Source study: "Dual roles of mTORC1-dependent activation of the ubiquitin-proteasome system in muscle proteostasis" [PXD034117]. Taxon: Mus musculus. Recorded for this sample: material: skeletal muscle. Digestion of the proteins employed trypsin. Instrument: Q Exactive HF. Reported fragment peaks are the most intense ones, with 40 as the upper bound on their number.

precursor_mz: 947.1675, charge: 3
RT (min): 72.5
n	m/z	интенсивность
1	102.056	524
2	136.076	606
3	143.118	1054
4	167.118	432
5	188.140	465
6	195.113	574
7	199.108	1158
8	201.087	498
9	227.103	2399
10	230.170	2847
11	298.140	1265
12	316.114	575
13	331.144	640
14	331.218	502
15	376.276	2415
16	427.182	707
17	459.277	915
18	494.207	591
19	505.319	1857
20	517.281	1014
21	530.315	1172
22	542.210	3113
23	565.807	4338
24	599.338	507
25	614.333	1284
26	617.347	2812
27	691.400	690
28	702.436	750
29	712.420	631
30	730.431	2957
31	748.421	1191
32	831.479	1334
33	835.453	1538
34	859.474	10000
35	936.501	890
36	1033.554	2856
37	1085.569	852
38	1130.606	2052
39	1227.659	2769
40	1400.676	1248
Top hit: [TMT6plex]-TQASLEPEAEDLVPPPTSGWEK[TMT6plex]
Confidence: 99%
Other possibilities: -
Monoisotopic mass: 2838.4693 Da; Mass error: +4.0 ppm; Species: Mus musculus; Neutral mass: 2838.481 Da; Residues whose order the peaks leave open: P7-E8, A9-D11, L12-V13
Annotated peaks: 376.276 y1, 505.319 y2, 691.400 y3, 748.421 y4, 835.453 y5, 936.501 y6, 1033.554 y7, 517.281 y7++, 1130.606 y8, 565.807 y8++, 1227.659 y9, 614.333 y9++, 331.218 b1, 459.277 b2, 530.315 b3, 617.347 b4, 730.431 b5, 859.474 b6, 1085.569 b8, 1400.676 b11, 599.338 b4-H2O, 712.420 b5-H2O, 702.436 a5, 831.479 a6, 167.118 PP-CO internal, 195.113 PP internal, 199.108 PT internal, 201.087 EA internal, 227.103 EP internal, 298.140 PEA internal, 316.114 AED internal, 331.144 SGW internal, 427.182 EPEA internal, 542.210 PEAED internal, 102.056 immonium E, 230.170 whole tag